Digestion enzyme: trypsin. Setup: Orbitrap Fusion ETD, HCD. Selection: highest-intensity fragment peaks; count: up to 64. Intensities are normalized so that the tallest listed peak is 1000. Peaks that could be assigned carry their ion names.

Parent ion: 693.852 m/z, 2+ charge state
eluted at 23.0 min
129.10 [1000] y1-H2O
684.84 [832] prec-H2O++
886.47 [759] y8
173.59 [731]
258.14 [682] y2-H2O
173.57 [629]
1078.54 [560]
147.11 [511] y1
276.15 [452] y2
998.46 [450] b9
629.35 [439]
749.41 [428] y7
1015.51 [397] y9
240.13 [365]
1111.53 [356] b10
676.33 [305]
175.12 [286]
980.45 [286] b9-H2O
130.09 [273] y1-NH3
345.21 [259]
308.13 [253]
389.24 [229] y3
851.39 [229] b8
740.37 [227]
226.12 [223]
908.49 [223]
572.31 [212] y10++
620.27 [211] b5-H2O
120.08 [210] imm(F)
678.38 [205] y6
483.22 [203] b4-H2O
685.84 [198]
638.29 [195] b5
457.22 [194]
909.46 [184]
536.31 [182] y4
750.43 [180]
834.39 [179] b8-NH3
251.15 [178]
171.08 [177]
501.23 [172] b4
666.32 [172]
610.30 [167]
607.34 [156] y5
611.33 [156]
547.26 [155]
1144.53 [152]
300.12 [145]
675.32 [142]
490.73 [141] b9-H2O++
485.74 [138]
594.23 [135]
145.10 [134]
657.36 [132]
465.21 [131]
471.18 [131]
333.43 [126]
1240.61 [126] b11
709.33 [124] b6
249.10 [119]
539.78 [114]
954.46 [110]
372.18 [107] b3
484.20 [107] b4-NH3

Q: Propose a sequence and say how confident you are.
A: ENKEHAAAFIEK
Est. probability: 0.99
Close rivals: -

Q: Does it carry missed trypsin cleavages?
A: Total missed: 1 (after K3).

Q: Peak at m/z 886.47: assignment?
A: m/z 886.47 corresponds to y8, i.e. the last 8 residues (HAAAFIEK), charge 1+.

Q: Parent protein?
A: ABPA2 (Scgb1b2, O35176), residues 75 to 86.